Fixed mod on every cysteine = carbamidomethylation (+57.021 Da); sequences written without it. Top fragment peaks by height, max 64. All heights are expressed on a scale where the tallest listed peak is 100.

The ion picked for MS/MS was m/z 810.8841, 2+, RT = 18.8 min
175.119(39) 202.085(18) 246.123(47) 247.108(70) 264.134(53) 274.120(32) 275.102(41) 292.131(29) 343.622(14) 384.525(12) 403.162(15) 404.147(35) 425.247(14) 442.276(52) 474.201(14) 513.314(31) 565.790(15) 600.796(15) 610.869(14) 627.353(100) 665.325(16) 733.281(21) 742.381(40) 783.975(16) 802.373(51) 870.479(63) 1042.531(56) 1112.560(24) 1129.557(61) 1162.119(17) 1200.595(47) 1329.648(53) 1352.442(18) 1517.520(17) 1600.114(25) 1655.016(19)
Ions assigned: 175.119 is y(1), 264.134 is a(2), 274.120 is b(2)-H2O, 275.102 is b(2)-NH3, 292.131 is b(2), 403.162 is b(3)-H2O, 404.147 is b(3)-NH3, 425.247 is y(4)-NH3, 442.276 is y(4), 474.201 is b(4)-H2O, 513.314 is y(5), 600.796 is y(12) 2+, 627.353 is y(6), 665.325 is y(13) 2+, 733.281 is b(7)-H2O, 742.381 is y(7), 802.373 is prec-NH3 2+, 870.479 is y(8), 1042.531 is y(10), 1129.557 is y(11), 1200.595 is y(12), 1329.648 is y(13)
Ranking:
1. QYEASGDKDNAPVAR - 99%
PTMs: none | Elemental formula: C67H105N21O26 | Calculated mass: 1619.7540 Da | Backbone bonds with an ion: 10 of 14 | Source protein: Curved DNA-binding protein (MMYC01_202452, A0A175WAI3) | Protein's organism: Madurella mycetomatis | Precursor neutral mass: 1619.754 Da | Residues whose order the peaks leave open: Q1-Y2, G6-D7, P12-A14

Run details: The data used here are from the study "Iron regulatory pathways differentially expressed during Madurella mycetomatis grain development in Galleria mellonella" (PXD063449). The sample was sourced from Madurella mycetomatis. Recorded for this sample: strain: MM55; material: mycelia; treatment: iron limitation; time: 7 days; medium: iron-deplete yeast nitrogen base with glucose and glutamine, pH 6.5; extract: SDS lysate, FASP tryptic digest. Digestion enzyme: trypsin. These are HCD spectra acquired on Q Exactive.